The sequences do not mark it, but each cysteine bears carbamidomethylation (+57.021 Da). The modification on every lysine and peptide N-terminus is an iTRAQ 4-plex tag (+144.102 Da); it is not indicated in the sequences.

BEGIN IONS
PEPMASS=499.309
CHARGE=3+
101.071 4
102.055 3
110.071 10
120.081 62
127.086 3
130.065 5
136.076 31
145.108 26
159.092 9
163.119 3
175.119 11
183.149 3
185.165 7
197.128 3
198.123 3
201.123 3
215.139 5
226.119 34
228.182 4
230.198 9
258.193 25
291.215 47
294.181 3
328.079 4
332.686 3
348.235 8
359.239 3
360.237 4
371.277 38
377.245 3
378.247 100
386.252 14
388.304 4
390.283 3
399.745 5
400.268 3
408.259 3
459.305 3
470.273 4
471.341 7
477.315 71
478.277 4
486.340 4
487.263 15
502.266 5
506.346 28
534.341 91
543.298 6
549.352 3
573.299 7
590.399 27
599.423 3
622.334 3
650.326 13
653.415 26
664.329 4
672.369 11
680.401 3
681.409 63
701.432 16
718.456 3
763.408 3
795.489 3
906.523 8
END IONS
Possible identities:
#1 ILYFPQIVSK	0.99
Mods: only the fixed ones; Calculated monoisotopic mass: 1494.9054 Da; Explained intensity: 78%; Cleavages seen: 9 of 9; Protein match: Isochorismatase domain-containing protein 2B (Isoc2b, Q9DCC7); Taxon: Mus musculus
Annotated peaks: immonium Q = 101.071 | immonium F = 120.081 | immonium Y = 136.076 | whole tag = 145.108 | internal PQ-CO = 198.123 | internal PQ = 226.119 | a1 = 230.198 | b1 = 258.193 | y1 = 291.215 | y2-H2O = 360.237 | b2 = 371.277 | y2 = 378.247 | y6-NH3(2+) = 399.745 | y6(2+) = 408.259 | y3-H2O = 459.305 | y3 = 477.315 | a3 = 506.346 | b3 = 534.341 | y4 = 590.399 | a4 = 653.415 | b4 = 681.409 | y5-NH3 = 701.432 | y5 = 718.456 | b6 = 906.523

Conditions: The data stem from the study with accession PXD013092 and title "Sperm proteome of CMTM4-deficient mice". Taxonomy: Mus musculus. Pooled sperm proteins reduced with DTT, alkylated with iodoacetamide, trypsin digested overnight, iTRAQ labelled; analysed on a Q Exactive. Experimental condition: material: sperm; itraq mix: Cmtm4 knockout and wild type. Proteins were proteolysed with trypsin. MS/MS acquired on Q Exactive.